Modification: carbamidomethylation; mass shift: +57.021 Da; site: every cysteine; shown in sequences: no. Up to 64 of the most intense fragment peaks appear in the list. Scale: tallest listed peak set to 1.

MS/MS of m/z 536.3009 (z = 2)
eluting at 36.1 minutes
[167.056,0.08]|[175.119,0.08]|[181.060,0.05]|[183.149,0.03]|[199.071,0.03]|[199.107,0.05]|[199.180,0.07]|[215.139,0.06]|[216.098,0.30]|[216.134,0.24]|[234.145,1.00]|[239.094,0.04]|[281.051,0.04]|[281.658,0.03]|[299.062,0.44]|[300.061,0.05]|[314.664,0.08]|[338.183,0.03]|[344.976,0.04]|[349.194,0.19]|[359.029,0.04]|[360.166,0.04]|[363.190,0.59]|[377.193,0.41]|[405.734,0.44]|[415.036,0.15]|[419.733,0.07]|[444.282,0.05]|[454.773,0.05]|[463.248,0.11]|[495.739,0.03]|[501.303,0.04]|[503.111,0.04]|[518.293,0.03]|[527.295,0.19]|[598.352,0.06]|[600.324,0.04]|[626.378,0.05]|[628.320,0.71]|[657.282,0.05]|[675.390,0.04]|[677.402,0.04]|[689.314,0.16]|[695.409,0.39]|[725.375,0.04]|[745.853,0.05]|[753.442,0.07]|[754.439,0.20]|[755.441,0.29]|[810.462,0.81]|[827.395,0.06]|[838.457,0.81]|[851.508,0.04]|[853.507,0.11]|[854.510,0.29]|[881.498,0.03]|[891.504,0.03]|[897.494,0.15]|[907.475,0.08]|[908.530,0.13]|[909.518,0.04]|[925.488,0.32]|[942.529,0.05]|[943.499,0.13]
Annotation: y2 +SK at 234.145; y4 +PI at 444.282; y5 +G at 501.303; y6 +P at 598.352; y7 +P at 695.409; y8 +R at 851.508; y9 +G at 908.530; y9²⁺ at 454.773; b3 +YGR at 377.193; b6 +PPG at 628.320; b6²⁺ at 314.664; b7 +P at 725.375; b7²⁺ at 363.190; b8 +I at 838.457; b8²⁺ at 419.733; b9 +S at 925.488; b9²⁺ at 463.248; y2-H2O at 216.134; y7-H2O at 677.402; y9-NH3 at 891.504; b3-NH3 at 360.166; b9-H2O at 907.475; a3 at 349.194; a6 at 600.324; a8 at 810.462; a9 at 897.494; p-H2O²⁺ at 527.295
Putative peptide: YGRPPGPISK (99%)
Molecular formula: C49H78N14O13
Share of listed intensity explained: 64%
Bond coverage: 9 of 9
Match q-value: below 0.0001
From protein: Pyruvate carboxylase c-terminal domain (pycA, O67484)
Position in protein: 398-407
Organism: Aquifex aeolicus
Observed mass: 1070.587 Da
Residues the ladder does not order: none

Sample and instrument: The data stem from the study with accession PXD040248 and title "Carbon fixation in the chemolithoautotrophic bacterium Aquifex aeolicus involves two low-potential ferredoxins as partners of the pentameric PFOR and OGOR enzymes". organism=Aquifex aeolicus. The sample: strain: VF5; material: cells; medium: SME mineral medium with thiosulfate under H2/CO2; time: late exponential phase; extract: total protein extract (5% SDS), S-Trap digestion. Digest: trypsin. Note that the data were acquired on Q Exactive with HCD fragmentation.